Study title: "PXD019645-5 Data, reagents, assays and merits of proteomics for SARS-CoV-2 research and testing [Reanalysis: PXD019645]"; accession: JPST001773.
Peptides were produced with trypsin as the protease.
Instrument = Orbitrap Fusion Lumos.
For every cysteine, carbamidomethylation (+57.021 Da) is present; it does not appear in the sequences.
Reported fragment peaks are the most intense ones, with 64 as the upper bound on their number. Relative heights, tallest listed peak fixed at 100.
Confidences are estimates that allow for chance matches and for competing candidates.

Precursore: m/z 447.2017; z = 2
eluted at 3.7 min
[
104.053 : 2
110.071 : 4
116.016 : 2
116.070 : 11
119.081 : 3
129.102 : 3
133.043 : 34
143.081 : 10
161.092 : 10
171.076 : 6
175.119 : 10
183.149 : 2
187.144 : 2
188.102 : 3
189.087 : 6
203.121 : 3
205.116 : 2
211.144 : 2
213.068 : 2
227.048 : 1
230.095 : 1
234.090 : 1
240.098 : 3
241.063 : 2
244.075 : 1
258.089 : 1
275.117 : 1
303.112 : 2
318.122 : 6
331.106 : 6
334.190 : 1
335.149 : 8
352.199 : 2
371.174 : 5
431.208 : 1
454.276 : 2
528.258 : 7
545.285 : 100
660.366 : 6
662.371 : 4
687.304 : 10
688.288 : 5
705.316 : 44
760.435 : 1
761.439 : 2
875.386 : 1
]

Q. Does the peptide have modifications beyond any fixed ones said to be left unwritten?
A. No modifications to list.

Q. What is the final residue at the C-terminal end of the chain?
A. R (arginine).

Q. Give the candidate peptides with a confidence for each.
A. STCPLCR
Est. probability: 85%
Alternative assignments: STCPICR, 10%

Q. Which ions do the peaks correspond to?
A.
immonium C(cam): 133.043
a2: 161.092
b2-H2O: 171.076
y1: 175.119
int PL-CO: 183.149
b2: 189.087
int PL: 211.144
int CP-CO: 230.095
int CP: 258.089
y2-NH3: 318.122
b3-H2O: 331.106
y2: 335.149
int CPL: 371.174
y3-NH3: 431.208
y4-NH3: 528.258
y4: 545.285
y5-NH3: 688.288
y5: 705.316